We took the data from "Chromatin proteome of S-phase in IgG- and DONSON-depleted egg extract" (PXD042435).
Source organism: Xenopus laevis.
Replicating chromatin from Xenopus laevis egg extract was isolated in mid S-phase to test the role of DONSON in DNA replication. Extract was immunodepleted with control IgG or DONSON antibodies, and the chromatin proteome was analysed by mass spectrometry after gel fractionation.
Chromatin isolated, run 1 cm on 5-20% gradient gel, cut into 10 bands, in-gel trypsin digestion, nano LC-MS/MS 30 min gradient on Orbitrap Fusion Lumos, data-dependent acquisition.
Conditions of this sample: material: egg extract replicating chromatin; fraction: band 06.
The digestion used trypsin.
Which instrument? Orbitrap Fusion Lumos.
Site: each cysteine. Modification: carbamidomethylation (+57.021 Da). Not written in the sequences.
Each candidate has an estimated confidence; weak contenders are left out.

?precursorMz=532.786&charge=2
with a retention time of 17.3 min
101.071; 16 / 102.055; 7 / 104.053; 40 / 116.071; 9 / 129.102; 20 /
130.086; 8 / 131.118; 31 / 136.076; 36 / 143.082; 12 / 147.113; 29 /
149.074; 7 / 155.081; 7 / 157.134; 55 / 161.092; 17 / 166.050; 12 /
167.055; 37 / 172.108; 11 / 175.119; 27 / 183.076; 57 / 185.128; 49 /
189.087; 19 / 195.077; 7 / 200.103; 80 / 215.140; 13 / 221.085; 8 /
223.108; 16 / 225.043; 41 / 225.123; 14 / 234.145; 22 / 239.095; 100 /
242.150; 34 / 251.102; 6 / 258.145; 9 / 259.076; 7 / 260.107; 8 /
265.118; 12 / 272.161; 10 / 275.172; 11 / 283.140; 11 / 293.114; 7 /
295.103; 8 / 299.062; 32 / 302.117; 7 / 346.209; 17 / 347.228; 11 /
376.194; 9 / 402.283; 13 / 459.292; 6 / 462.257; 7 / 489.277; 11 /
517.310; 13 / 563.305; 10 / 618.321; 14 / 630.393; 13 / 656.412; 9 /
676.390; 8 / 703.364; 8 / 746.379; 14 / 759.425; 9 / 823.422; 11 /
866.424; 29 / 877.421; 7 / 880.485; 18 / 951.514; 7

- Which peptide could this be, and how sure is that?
  IQM[+15.9949]LTDISK - 0.99

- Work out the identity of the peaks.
  147.11 [y1], 234.15 [y2], 347.23 [y3], 462.26 [y4], 563.31 [y5], 676.39 [y6], 823.42 [y7], 242.15 [b2], 129.10 [y1-H2O], 130.09 [y1-NH3], 759.43 [y7-CH4SO], 225.12 [b2-NH3], 101.07 [Q immonium], 104.05 [M immonium]
Looks chimeric with: LASYLDKVR/2 at m/z 532.81, with 175.12 [y1], 185.13 [b2], 272.16 [b3], 402.28 [y3], 517.31 [y4], 630.39 [y5], 880.49 [y7]